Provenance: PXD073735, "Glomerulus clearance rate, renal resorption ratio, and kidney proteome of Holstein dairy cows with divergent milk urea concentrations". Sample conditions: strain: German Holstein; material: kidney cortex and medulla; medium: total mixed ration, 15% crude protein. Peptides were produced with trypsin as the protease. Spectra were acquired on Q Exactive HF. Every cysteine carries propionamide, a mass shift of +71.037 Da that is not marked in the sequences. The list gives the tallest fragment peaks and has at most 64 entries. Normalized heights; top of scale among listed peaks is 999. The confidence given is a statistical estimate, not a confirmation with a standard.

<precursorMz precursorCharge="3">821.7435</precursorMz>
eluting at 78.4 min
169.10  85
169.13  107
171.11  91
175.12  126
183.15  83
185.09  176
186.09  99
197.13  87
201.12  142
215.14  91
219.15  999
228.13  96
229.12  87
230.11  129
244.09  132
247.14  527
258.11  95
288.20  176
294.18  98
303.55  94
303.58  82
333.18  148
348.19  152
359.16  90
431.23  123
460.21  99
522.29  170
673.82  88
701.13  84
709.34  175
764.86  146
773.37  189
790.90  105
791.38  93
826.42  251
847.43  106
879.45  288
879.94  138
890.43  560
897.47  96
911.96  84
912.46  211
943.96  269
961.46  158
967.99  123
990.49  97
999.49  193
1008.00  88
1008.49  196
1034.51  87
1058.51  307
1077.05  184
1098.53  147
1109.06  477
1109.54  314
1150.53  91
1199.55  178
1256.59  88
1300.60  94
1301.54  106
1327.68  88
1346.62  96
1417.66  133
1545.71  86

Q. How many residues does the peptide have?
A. Peptide length = 22 residues.

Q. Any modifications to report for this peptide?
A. Yes, record oxidation on M17.

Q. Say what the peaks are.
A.
219.15,a2
890.43,y8
247.14,b2
1109.06,y20++
1058.51,y19++
879.45,y16++
943.96,y17++
826.42,y8-CH4SO
999.49,y18-NH3++
773.37,y14++
1077.05,y20-CH4SO++
1199.55,y11
709.34,y13++
961.46,y9
348.19,b3
333.18,y3
1098.53,y10
764.86,y14-NH3++
1417.66,y13
230.11,int. TQ
431.23,b4-H2O
460.21,int. TTQE
228.13,int. VQ
897.47,y9-CH4SO
1346.62,y12
258.11,int. QE
1150.53,b21-NH3++
359.16,int. TQE
673.82,y12++
1008.00,y18++
1545.71,y14
169.10,int. AP
911.96,y17-CH4SO++

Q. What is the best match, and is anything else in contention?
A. VFTTQELVQAFTHAPAM(+15.99)LEADK 0.99

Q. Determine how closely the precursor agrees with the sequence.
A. Against the calculated m/z of 821.7457, the error is -2.6 ppm.

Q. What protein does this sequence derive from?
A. Activator of 90 kDa heat shock protein ATPase homolog 1 (AHSA1, Q3T0G3), residues 225 to 246.

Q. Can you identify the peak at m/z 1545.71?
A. m/z: 1545.71 | Ion: y14 | Description: the last 14 residues (QAFTHAPAMLEADK), charge 1+

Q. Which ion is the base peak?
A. Ion: a2. m/z: 219.15. Corresponds to the first 2 residues (VF), charge 1+, minus CO.